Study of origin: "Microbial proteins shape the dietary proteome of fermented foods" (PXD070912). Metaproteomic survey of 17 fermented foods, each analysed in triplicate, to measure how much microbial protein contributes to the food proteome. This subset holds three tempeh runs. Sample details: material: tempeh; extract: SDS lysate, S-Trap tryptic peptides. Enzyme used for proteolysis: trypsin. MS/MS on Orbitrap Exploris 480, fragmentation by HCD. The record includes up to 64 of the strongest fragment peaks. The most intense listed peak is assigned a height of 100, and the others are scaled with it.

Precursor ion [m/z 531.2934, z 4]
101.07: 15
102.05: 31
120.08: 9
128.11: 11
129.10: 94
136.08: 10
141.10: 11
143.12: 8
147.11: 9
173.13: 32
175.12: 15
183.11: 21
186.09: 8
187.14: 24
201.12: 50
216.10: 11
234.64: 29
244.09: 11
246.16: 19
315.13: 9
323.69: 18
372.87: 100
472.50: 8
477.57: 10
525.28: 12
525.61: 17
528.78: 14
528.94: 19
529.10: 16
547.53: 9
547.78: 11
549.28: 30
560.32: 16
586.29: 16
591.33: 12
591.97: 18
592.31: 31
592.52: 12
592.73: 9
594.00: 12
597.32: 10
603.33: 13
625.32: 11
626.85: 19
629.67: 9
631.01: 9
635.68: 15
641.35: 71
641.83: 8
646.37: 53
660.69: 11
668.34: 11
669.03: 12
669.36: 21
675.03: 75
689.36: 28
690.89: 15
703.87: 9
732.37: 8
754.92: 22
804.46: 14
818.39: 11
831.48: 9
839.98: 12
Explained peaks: [(175.12, "y1+ +R"), (234.64, "y3++ +HR"), (591.33, "y11++"), (626.85, "y12++ +A"), (690.89, "y13++ +K"), (754.92, "y14++ +Q"), (804.46, "y15++ +V"), (839.98, "y16++ +A"), (560.32, "y16+++"), (603.33, "y17+++ +E"), (641.35, "y18+++ +N"), (675.03, "y19+++ +T"), (201.12, "b2+ +VT"), (183.11, "b2-H2O+"), (173.13, "a2+"), (315.13, "internal NEA"), (101.07, "Q immonium"), (102.05, "E immonium")]
Best match: VTNEAVQKAAAALKGSDHRR (99%)
Chemical formula: C88H152N32O29
Monoisotopic mass: 2121.1403 Da
Intensity explained: 36%
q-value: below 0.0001
Order not shown by the fragments: A10-D17, H18-R19